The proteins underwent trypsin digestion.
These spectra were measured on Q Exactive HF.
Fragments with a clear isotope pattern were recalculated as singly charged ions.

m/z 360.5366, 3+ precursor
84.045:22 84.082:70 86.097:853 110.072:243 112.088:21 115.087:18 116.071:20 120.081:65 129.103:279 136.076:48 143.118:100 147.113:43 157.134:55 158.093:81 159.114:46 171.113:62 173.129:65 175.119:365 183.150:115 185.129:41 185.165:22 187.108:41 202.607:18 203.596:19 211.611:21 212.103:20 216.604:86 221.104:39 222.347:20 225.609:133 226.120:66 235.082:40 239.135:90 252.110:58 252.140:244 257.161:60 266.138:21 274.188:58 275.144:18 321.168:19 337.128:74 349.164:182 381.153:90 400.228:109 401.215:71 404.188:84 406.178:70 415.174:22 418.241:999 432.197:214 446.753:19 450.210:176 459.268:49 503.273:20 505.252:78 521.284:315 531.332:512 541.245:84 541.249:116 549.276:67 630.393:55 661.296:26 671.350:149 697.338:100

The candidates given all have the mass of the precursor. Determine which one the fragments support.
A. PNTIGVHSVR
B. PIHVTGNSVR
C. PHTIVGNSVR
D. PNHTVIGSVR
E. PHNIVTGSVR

Answer: D (PNHTVIGSVR). Matches among the b and y ions: 3 for A, 2 for B, 2 for C, 10 for D and 4 for E.

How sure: 0.99
Explained peaks:
mz,ion
175.12,y1
274.19,y2
418.24,y4
630.39,y6
212.10,b2
349.16,b3
450.21,b4
225.61,b4++
549.28,b5
275.14,b5++
158.09,y1-NH3
257.16,y2-NH3
400.23,y4-H2O
401.22,y4-NH3
432.20,b4-H2O
216.60,b4-H2O++
266.14,b5-H2O++
321.17,a3
521.28,a5
143.12,int. IG-CO
159.11,int. SV-CO
171.11,int. IG
187.11,int. SV
252.11,int. NH
86.10,imm L/I
110.07,imm H
112.09,imm R-NH3